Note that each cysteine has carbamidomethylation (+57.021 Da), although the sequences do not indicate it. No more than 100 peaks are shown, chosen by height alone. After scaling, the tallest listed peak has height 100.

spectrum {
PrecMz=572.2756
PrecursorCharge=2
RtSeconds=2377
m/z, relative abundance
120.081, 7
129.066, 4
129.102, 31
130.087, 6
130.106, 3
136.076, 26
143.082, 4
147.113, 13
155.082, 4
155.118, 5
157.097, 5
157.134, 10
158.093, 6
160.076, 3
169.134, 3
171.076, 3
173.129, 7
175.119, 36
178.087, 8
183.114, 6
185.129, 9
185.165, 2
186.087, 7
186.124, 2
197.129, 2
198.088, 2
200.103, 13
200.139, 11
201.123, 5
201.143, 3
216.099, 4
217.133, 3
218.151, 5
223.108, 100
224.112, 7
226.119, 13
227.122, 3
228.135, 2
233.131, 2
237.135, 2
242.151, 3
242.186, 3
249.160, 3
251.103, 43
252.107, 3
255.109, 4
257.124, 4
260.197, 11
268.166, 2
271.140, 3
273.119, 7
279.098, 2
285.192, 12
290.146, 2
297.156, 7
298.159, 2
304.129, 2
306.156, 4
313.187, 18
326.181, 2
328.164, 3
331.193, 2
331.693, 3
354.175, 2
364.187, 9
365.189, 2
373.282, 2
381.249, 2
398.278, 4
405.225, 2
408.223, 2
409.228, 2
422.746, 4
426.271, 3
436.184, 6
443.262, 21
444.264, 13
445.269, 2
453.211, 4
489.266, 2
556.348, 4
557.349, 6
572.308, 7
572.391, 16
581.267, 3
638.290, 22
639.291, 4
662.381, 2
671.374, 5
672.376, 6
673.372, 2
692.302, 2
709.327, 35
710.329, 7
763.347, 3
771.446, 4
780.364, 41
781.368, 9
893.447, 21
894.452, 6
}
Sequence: SYLAAGQYDR, probability 0.99
Modifications: none
Elemental formula: C50H74N14O17
Theoretical neutral mass: 1142.5356 Da
Share of listed intensity explained: 58%
Bond coverage: 8 of 9
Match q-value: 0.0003
Measured neutral mass: 1142.537 Da
Peaks accounted for:
ion	m/z
int. AG	129.066
Y immonium	136.076
int. AA	143.082
int. LA-CO	157.134
y1-NH3	158.093
y1	175.119
int. LA	185.129
int. GQ	186.087
int. AAG	200.103
a2	223.108
a2 iso1	224.112
b2	251.103
b2 iso1	252.107
int. AGQ	257.124
y2-NH3	273.119
int. YD	279.098
y2	290.146
int. LAAG	313.187
int. AAGQ	328.164
b3	364.187
b3 iso1	365.189
y3-NH3	436.184
y3	453.211
y4	581.267
y5	638.290
y5 iso1	639.291
y6-NH3	692.302
y6	709.327
y6 iso1	710.329
y7	780.364
y7 iso1	781.368
y8	893.447
y8 iso1	894.452
Probably mixed in: VGNTVDLPQAK, 2+, precursor 571.32. Ions: y1 147.113, b2 157.097, y2 218.151, b3 271.140, y4 443.262, y5 556.348, y6 671.374

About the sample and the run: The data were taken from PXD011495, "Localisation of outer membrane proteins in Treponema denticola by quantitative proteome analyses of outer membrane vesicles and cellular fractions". Material from Treponema denticola ATCC 35405 was analysed. Sample conditions: strain: ATCC 35405. Proteins were cut into peptides with trypsin. Instrument: Q Exactive; fragmentation: HCD.